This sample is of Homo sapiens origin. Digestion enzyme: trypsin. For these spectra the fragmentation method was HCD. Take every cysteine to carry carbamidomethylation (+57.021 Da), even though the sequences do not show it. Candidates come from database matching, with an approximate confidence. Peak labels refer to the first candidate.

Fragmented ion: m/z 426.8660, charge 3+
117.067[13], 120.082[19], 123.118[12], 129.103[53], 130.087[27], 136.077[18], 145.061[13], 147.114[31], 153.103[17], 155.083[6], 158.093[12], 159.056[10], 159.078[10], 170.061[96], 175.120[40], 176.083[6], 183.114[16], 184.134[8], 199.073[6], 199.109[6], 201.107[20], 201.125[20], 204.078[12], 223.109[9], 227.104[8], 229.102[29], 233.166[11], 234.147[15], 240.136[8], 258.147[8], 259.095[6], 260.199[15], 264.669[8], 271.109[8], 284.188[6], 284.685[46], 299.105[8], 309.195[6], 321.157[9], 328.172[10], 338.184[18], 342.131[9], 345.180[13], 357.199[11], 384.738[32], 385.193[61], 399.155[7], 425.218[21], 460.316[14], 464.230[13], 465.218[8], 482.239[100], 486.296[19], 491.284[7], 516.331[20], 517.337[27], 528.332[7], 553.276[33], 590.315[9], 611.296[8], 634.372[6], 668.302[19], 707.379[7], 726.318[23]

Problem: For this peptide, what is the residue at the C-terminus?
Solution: That is arginine (R).

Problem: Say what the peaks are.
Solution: 136.077 (immonium Y), 158.093 (y1-NH3), 175.120 (y1), 201.107 (a2), 229.102 (b2), 321.157 (y2-NH3), 328.172 (b3), 338.184 (y2), 342.131 (internal PED), 357.199 (a4), 385.193 (b4), 399.155 (internal GPED), 425.218 (y3), 464.230 (b5-H2O), 465.218 (y4-NH3), 553.276 (y5), 611.296 (b6), 668.302 (y6), 726.318 (b7)

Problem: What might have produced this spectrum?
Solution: PMVGPEDAGSYR
Confidence: 0.99

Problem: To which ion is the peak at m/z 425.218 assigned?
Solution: m/z 425.218 is y3: the last 3 residues (SYR), charge 1+.

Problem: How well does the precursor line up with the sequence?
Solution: Compared with the calculated m/z (426.8643), the error amounts to +4.0 ppm.

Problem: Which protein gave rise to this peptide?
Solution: Izumo sperm-egg fusion protein 1 (IZUMO1, Q8IYV9), residues 221 to 232.